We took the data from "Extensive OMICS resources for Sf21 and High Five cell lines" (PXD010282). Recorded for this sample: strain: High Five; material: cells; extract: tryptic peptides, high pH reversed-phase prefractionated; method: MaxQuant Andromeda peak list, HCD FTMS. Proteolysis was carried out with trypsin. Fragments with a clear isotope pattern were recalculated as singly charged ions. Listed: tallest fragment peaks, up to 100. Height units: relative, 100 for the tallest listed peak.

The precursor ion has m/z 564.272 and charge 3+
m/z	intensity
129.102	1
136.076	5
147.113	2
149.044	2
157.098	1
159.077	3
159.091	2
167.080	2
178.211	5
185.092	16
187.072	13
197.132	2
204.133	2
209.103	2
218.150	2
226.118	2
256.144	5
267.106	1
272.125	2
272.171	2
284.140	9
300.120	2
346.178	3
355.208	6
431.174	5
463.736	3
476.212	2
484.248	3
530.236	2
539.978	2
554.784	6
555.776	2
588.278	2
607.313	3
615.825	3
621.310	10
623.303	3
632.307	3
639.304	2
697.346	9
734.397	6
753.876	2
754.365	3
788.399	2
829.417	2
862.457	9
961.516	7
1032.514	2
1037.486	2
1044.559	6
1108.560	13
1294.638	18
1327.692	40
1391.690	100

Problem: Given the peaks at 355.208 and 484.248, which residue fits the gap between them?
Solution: A residue mass of 129.043, that of glutamate (E), matches the observed gap of 129.040.

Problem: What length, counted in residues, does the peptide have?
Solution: 14 residues.

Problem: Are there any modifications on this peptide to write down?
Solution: Yes. On the peptide: acetylation on the N-terminus and oxidation on M6.

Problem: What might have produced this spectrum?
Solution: {"(ac)-AADPWM(ox)VQLHEHAK": "very strong"}

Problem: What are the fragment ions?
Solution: y(1)-H2O+ 129.102; y(1)+ 147.113; a(2)+ 157.098; int(AD-CO) 159.077; immonium W 159.091; b(2)-H2O+ 167.080; b(2)+ 185.092; int(AD) 187.072; int(HA) 209.103; y(2)+ 218.150; int(PW-CO) 256.144; a(3)+ 272.125; int(PW) 284.140; b(3)+ 300.120; y(3)+ 355.208; int(PWM(ox)) 431.174; y(4)+ 484.248; y(9)++ 554.784; y(5)+ 621.310; y(10)-NH3++ 639.304; y(6)+ 734.397; y(7)+ 862.457; y(8)+ 961.516; y(9)-CH4SO+ 1044.559; y(9)+ 1108.560; y(10)+ 1294.638; y(11)-CH4SO+ 1327.692; y(11)+ 1391.690